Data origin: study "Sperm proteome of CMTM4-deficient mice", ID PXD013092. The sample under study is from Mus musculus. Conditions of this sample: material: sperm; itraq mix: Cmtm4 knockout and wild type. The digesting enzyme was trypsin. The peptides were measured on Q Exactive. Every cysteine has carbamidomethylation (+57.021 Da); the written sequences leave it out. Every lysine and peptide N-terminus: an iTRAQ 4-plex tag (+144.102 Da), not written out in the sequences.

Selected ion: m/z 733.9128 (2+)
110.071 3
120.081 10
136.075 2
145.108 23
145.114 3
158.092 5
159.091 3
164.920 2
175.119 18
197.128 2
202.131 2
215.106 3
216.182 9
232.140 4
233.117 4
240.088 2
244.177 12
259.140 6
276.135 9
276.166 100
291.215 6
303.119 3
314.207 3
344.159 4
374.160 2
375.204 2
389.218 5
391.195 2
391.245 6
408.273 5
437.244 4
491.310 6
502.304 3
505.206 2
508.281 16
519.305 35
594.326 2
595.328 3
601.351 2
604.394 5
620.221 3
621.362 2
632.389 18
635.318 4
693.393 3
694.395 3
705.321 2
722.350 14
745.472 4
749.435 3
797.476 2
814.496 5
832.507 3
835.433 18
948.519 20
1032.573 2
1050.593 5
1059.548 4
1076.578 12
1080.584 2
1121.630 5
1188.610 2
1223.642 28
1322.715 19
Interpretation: VFQLISLMDTR [0.99]
Modifications: only the fixed ones
Theoretical neutral mass: 1465.8085 Da
Error: +1.8 ppm
Backbone bonds with an ion: 9 of 10
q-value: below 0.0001
Protein: Ran-binding protein 17 (Ranbp17, Q99NF8)
Identified fragments: imm F at 120.081, whole tag at 145.108, y1-17 at 158.092, y1 at 175.119, a1 at 216.182, b1 at 244.177, y2-17 at 259.140, int. FQ at 276.135, y2 at 276.166, int. LIS at 314.207, int. FQL at 389.218, y3 at 391.195, b2 at 391.245, a3 at 491.310, int. FQLI at 502.304, y4-17 at 505.206, b3 at 519.305, a4 at 604.394, b4 at 632.389, y5 at 635.318, y6-17 at 705.321, y6 at 722.350, b5 at 745.472, b6-18 at 814.496, b6 at 832.507, y7 at 835.433, y8 at 948.519, y9-17 at 1059.548, y9 at 1076.578, y10 at 1223.642